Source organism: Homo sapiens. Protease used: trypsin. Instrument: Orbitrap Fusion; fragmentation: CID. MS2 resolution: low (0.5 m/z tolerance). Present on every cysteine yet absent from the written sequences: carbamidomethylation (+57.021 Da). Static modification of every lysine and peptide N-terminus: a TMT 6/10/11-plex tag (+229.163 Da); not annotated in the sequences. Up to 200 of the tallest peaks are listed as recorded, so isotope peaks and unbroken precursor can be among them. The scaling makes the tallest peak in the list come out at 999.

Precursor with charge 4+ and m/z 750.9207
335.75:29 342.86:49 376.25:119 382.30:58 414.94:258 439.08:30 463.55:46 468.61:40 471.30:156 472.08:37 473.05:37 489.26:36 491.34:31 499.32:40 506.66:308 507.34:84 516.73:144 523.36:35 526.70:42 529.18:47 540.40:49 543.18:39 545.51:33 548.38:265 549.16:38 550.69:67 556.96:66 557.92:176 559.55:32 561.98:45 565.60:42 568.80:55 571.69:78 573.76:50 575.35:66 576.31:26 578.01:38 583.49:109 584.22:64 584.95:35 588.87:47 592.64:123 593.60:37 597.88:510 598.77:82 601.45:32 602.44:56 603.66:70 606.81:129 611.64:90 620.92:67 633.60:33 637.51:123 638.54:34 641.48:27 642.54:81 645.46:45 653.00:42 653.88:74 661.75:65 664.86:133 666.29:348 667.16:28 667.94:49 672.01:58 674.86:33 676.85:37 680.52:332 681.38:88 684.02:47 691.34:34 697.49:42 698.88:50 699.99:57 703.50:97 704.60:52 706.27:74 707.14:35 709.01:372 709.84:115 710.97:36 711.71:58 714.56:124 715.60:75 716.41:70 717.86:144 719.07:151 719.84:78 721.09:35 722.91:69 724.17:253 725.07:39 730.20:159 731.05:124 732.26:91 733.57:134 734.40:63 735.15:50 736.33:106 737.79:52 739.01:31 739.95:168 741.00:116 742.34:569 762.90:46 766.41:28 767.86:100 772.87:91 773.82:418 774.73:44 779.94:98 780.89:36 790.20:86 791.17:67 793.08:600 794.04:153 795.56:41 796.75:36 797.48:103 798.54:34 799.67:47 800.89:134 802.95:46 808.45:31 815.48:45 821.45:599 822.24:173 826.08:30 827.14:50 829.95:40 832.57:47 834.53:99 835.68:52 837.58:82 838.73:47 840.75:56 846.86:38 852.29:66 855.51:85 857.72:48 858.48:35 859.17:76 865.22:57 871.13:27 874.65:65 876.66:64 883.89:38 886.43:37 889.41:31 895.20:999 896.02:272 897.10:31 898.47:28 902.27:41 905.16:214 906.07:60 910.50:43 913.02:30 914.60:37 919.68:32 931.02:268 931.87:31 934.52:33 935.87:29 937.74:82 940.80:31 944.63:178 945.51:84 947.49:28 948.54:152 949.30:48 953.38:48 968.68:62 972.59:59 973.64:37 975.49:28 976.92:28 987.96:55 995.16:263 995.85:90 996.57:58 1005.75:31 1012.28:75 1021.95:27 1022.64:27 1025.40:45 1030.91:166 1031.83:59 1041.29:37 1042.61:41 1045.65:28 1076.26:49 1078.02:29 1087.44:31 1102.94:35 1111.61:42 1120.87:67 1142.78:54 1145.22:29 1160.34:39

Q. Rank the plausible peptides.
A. M(+15.99)SLHNLATVFGPTLLRPSEVESK - 0.99

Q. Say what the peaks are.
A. [(376.25, "y1"), (637.51, "y9^2"), (793.08, "y12^2"), (821.45, "y13^2"), (895.20, "y14^2"), (944.63, "y15^2"), (995.16, "y16^2"), (1030.91, "y17^2"), (714.56, "b4"), (414.94, "b5^2"), (471.30, "b6^2"), (506.66, "b7^2"), (606.81, "b9^2"), (680.52, "b10^2"), (709.01, "b11^2"), (715.60, "b4 M+1")]